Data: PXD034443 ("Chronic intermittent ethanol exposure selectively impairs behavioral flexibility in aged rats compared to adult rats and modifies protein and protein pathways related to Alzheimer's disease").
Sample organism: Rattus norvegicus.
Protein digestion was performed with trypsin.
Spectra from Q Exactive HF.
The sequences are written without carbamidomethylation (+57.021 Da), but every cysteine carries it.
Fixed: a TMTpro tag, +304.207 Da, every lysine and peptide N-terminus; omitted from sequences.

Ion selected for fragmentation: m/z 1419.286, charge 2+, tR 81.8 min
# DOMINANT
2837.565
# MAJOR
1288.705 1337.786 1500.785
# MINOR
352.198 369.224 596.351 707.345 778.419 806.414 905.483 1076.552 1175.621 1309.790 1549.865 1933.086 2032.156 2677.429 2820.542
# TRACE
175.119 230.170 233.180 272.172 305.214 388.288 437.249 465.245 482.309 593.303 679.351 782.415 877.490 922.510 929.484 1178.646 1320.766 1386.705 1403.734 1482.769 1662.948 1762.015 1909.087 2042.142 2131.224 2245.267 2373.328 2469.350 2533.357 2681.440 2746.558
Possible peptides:
- CQNVVKPDIVFFGENLPPR: 99%
PTMs: only the fixed ones | Formula: C117[13C]14H207N29[15N]4O34S | Matched intensity: 90% | Bond coverage: 17 of 18 | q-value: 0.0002 | Protein: NAD-dependent protein deacetylase sirtuin-2 (Sirt2, Q5RJQ4) | Protein positions: 187-205 | Species: Rattus norvegicus | Observed mass: 2836.557 Da
Fragment matches:
175.119: y1 +R
272.172: y2 +P
369.224: y3 +P
482.309: y4 +L
596.351: y5 +N
782.415: y7 +GE
929.484: y8 +F
1076.552: y9 +F
1175.621: y10 +V
1288.705: y11 +I
1403.734: y12 +D
1500.785: y13 +P
1933.086: y14 +K
2032.156: y15 +V
2131.224: y16 +V
2245.267: y17 +N
2373.328: y18 +Q
465.245: b1 +C
593.303: b2 +Q
707.345: b3 +N
806.414: b4 +V
905.483: b5 +V
1337.786: b6 +K
1549.865: b8 +PD
1662.948: b9 +I
1762.015: b10 +V
1909.087: b11 +F
2469.350: b16
352.198: y3-NH3
1386.705: y12-NH3
1482.769: y13-H2O
1320.766: b6-NH3
437.249: a1
679.351: a3
778.419: a4
877.490: a5
1309.790: a6
2837.565: parent
305.214: whole tag